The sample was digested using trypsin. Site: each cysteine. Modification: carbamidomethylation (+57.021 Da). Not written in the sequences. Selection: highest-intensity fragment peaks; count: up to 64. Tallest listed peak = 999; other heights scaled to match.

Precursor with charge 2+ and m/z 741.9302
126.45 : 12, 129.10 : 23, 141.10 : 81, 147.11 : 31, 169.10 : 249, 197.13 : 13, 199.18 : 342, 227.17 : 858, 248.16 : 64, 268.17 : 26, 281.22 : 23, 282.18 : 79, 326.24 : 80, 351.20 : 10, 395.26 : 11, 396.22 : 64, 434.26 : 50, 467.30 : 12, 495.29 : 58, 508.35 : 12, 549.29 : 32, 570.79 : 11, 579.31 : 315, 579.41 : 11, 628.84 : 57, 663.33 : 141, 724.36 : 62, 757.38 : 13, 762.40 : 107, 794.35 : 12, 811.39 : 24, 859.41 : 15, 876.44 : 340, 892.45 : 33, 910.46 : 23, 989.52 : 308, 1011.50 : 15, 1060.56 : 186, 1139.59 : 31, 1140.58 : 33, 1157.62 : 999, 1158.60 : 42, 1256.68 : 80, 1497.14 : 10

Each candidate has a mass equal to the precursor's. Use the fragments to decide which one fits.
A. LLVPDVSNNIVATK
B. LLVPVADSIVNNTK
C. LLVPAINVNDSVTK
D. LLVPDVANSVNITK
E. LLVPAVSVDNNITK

Option: C; peptide: LLVPAINVNDSVTK.

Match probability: 99%
Marked peaks: y1-H2O at 129.10, PA-CO internal at 141.10, y1 at 147.11, PA internal at 169.10, VP internal at 197.13, a2 at 199.18, b2 at 227.17, y2 at 248.16, VPA internal at 268.17, PAI internal at 282.18, b3 at 326.24, PAIN internal at 396.22, y4 at 434.26, PAINV internal at 495.29, y5 at 549.29, y11-NH3^2 at 570.79, y11^2 at 579.31, y12^2 at 628.84, y6 at 663.33, y7 at 762.40, y8-NH3 at 859.41, y8 at 876.44, y9 at 989.52, y10 at 1060.56, y11-H2O at 1139.59, y11-NH3 at 1140.58, y11 at 1157.62, y12 at 1256.68